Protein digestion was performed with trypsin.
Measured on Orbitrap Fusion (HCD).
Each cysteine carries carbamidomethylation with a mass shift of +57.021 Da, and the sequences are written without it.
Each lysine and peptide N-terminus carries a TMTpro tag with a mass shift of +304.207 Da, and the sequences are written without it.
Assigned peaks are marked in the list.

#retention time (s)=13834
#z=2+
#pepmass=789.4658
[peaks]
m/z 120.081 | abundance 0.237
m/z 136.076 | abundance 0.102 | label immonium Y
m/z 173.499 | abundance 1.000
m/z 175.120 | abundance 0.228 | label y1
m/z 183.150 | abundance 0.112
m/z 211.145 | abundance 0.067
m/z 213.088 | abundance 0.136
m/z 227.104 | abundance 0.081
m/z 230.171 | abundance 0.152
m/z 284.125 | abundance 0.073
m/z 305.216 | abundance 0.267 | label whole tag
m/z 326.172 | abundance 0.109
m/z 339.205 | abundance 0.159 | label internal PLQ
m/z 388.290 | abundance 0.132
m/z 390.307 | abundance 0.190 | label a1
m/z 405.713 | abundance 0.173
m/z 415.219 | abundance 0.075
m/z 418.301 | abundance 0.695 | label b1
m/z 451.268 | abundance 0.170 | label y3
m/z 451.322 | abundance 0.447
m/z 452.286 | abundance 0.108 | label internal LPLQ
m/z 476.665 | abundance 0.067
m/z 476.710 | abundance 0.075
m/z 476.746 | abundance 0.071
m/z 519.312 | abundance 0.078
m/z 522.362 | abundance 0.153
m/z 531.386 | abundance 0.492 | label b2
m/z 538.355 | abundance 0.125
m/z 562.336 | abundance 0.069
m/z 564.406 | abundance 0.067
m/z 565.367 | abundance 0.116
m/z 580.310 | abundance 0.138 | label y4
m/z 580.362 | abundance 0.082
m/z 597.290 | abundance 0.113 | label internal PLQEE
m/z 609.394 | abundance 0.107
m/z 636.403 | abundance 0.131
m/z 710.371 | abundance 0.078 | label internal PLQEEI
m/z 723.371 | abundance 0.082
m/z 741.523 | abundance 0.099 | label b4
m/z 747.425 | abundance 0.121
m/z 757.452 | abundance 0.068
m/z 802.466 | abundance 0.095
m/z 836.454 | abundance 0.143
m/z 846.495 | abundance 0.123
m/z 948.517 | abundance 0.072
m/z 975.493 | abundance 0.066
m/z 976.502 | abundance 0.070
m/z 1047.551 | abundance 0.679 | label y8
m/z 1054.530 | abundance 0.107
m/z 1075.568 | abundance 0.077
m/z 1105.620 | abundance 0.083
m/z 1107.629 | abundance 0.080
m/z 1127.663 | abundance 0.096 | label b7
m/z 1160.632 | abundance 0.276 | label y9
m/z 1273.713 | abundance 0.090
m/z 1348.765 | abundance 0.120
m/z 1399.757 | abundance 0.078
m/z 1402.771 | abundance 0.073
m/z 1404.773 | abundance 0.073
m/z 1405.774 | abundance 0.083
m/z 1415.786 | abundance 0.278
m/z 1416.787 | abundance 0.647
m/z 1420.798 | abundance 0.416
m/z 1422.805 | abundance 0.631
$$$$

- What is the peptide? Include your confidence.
  LLPLQEEIYR - high

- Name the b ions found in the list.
  b1, b2, b4 and b7.

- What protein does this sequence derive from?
  DNA excision repair protein ERCC-6-like (Ercc6l, Q8BHK9), residues 374 to 383.